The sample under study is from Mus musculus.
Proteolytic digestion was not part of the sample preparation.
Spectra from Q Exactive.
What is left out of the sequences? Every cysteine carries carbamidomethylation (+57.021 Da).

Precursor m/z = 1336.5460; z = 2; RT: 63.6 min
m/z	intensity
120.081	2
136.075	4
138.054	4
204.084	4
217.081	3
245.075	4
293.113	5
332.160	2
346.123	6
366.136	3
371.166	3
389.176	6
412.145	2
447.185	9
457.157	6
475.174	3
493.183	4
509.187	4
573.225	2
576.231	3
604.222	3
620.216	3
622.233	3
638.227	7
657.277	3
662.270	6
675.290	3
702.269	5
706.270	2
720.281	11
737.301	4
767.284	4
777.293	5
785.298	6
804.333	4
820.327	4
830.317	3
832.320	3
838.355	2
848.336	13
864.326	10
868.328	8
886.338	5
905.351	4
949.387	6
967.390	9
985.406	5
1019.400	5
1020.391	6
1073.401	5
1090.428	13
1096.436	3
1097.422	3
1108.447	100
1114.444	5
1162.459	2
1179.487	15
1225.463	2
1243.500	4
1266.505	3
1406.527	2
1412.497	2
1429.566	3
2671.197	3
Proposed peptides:
1. YETDEFTVEEYSAPFSDGSEQGNA (secure, 99%)
Calculated monoisotopic mass: 2671.0722 Da | Share of listed intensity explained: 68% | Backbone bonds with an ion: 15 of 23 | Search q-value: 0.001 | From protein: Pregnancy zone protein (Pzp, Q61838) | Protein positions: 1472-1495 | Residues the ladder does not order: Y1-E2, T3-D4, P14-F15, G18-E20, Q21-A24
Assigned peaks: 120.08 is immonium F | 136.08 is immonium Y | 217.08 is internal TD | 245.08 is internal DE | 293.11 is b2 | 332.16 is internal PFS | 346.12 is internal ETD | 371.17 is y4-H2O | 389.18 is y4 | 447.19 is internal PFSD | 509.19 is b4 | 620.22 is b5-H2O | 638.23 is b5 | 662.27 is y7 | 767.28 is b6-H2O | 777.29 is y8 | 785.30 is b6 | 864.33 is y9 | 868.33 is b7-H2O | 886.34 is b7 | 967.39 is b8-H2O | 985.41 is b8 | 1090.43 is y11-H2O | 1096.44 is b9-H2O | 1108.45 is y11 | 1114.44 is b9 | 1162.46 is y12-NH3 | 1179.49 is y12 | 1225.46 is b10-H2O | 1243.50 is b10 | 1266.51 is y13 | 1406.53 is b11 | 1429.57 is y14